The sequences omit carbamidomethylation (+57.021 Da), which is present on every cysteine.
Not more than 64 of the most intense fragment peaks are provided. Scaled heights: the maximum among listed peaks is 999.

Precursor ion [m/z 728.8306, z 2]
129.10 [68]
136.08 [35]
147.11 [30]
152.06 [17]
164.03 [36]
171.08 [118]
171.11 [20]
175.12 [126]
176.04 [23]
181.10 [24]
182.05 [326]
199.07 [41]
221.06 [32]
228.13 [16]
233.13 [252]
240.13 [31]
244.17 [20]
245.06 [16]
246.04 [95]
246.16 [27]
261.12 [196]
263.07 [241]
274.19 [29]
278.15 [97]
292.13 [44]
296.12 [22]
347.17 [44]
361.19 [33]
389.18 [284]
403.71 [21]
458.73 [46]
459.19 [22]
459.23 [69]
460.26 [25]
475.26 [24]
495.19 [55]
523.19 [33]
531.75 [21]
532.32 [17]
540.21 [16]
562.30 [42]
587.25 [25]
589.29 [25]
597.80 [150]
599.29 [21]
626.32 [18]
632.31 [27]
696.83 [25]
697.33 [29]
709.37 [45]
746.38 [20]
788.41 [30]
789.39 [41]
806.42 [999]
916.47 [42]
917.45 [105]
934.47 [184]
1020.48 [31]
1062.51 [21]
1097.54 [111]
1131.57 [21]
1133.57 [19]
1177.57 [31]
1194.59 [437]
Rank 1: DM[Oxidation]PYQPFSKGDR, 99%
Calculated mass: 1455.6453 Da
Bond coverage: 9 of 11
From protein: Eukaryotic translation initiation factor 3 subunit D (EIF3D, O15371)
Residues: 27-38
Protein's organism: Homo sapiens
Precursor neutral mass: 1455.647 Da
Residues the ladder does not order: D1-M2, G10-D11
Annotated peaks:
y1+ 175.12
y3+ 347.17
y4+ 475.26
y5+ 562.30
y6+ 709.37
y7+ 806.42
y7++ 403.71
y8+ 934.47
y9+ 1097.54
y10+ 1194.59
y10++ 597.80
b2+ 263.07
b4+ 523.19
y7-H2O+ 788.41
y7-NH3+ 789.39
y8-H2O+ 916.47
y8-NH3+ 917.45
y8-H2O++ 458.73
y8-NH3++ 459.23
y10-NH3+ 1177.57
y10-NH3++ 589.29
b2-CH4SO+ 199.07
b2-H2O+ 245.06
b3-CH4SO+ 296.12
b4-CH4SO+ 459.19
b5-CH4SO+ 587.25
a4+ 495.19
precursor-CH4SO++ 696.83
internal-PY-CO 233.13
internal-PY 261.12
internal-YQ 292.13
internal-PYQ 389.18
internal-PFSK 460.26
internal-PFSKGD 632.31
imm Y 136.08
precursor-CH4SO++ isotope 697.33

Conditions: The sample analysed here came from Homo sapiens. The sample: clinical group: histologically normal; time: fetal; material: heart; extract: basic reversed-phase peptide fractionation; method: basic reversed-phase fractionation, LTQ Orbitrap Elite; fraction: 18. Protease for the digest: trypsin. These are HCD spectra.